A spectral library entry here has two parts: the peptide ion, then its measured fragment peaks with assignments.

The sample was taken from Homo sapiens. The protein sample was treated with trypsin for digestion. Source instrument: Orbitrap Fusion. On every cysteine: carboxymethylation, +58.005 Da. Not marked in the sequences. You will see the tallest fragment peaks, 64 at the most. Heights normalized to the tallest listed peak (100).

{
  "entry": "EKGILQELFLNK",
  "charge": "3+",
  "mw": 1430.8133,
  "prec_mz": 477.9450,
  "data": {"118.536": 11, "120.081": [71, "F immonium"], "121.850": 10, "129.102": [87, "y1-18"], "129.112": 19, "130.087": [22, "y1-17"], "134.771": 10, "136.076": 47, "139.927": 13, "147.113": [46, "y1"], "148.993": 14, "149.001": 32, "149.025": 83, "149.033": 60, "149.044": 18, "154.368": 11, "157.134": 14, "171.113": [13, "int(GI)"], "178.087": 34, "183.112": 13, "226.120": 18, "233.165": 25, "240.136": [37, "b2-18"], "241.082": 22, "244.129": [20, "y2-17"], "258.146": [18, "b2"], "261.158": [100, "y2"], "354.167": 14, "374.242": [70, "y3"], "382.247": 24, "393.740": 14, "409.761": 14, "410.241": [46, "b4-18"], "428.255": [24, "b4"], "493.280": 20, "495.334": 32, "521.310": [73, "y4"], "523.323": [38, "b5-18"], "524.918": 17, "541.344": [16, "b5"], "618.352": 20, "634.399": [38, "y5"], "650.331": 24, "679.415": 19, "763.437": [25, "y6"], "1093.949": 16, "1240.970": 17}
}
Est. probability: 99%

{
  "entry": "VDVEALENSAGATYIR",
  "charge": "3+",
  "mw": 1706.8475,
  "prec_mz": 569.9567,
  "data": {"120.081": 8, "129.066": [3, "int(AG)"], "129.102": 11, "130.086": 6, "136.076": [10, "Y immonium"], "144.102": 3, "147.114": 4, "157.134": [6, "int(AL-28)"], "169.098": 4, "173.130": 5, "175.119": [16, "y1"], "184.073": [4, "int(NS-18)"], "185.129": [5, "int(AL)"], "185.167": 3, "187.108": [19, "a2"], "201.088": [5, "int(EA)"], "201.123": [7, "int(VE-28)"], "202.084": [5, "int(NS)"], "215.103": [25, "b2"], "226.082": 7, "229.119": [9, "int(VE)"], "237.125": 4, "243.133": 6, "250.731": 3, "260.196": 3, "267.657": [3, "y4-18(2+)"], "271.178": [3, "y2-17"], "288.204": [8, "y2"], "295.108": 3, "300.156": [8, "int(VEA)"], "313.117": 5, "314.173": [11, "b3"], "344.146": [8, "int(DVE)"], "415.185": [13, "int(DVEA)"], "443.217": [6, "b4"], "444.214": [3, "int(LENS)"], "451.269": [14, "y3"], "470.226": 4, "470.731": 5, "480.980": 3, "481.068": 3, "486.257": [5, "a5"], "497.250": 5, "514.255": [12, "b5"], "528.270": 8, "552.318": [30, "y4"], "560.280": 4, "623.355": [16, "y5"], "626.287": 3, "627.342": [8, "b6"], "657.315": 6, "662.366": [10, "y6-18"], "680.378": [100, "y6"], "751.416": [27, "y7"], "756.375": [4, "b7"], "757.373": 5, "821.453": 4, "838.449": [12, "y8"], "934.465": 6, "935.480": 10, "952.492": [7, "y9"], "953.502": [8, "y9+i"], "1064.529": 5, "1081.534": [4, "y10"]}
}
Est. probability: 99%